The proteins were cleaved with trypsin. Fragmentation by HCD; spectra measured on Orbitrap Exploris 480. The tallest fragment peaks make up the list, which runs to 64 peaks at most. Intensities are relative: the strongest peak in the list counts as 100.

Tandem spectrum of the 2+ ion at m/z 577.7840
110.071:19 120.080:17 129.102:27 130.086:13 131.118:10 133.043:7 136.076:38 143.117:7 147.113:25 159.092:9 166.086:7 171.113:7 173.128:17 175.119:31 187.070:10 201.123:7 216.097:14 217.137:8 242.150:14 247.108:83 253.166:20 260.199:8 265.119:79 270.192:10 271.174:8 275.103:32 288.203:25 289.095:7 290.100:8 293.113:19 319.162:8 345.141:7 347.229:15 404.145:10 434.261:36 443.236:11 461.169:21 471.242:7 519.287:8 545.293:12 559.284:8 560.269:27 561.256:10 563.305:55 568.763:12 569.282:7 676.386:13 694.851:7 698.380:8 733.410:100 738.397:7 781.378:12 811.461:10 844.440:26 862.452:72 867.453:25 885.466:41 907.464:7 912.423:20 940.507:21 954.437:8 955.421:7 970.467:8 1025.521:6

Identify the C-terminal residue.
K (lysine).

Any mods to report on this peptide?
No.

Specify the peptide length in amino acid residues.
Residues: 10.

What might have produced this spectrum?
* EYEGLESSLK - 99%

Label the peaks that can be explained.
733.410 = y7+ | 265.119 = a2+ | 862.452 = y8+ | 563.305 = y5+ | 136.076 = Imm-Y | 434.261 = y4+ | 275.103 = b2-H2O+ | 129.102 = y1-H2O+ | 844.440 = y8-H2O+ | 147.113 = y1+ | 461.169 = b4-H2O+ | 293.113 = b2+ | 173.128 = internal SL-CO | 347.229 = y3+ | 676.386 = y6+ | 130.086 = y1-NH3+ | 545.293 = y5-H2O+ | 404.145 = b3-H2O+ | 187.070 = internal EG | 260.199 = y2+ | 143.117 = internal GL-CO | 201.123 = internal SL | 171.113 = internal GL | 1025.521 = y9+

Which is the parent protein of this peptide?
Melanoma inhibitory activity protein 2 (Mia2, Q91ZV0), residues 692 to 701.

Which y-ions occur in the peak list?
y1, y2, y3, y4, y5, y6, y7, y8 and y9.

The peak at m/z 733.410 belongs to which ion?
It is y7+ at m/z 733.410: the last 7 residues (GLESSLK), charge 1+.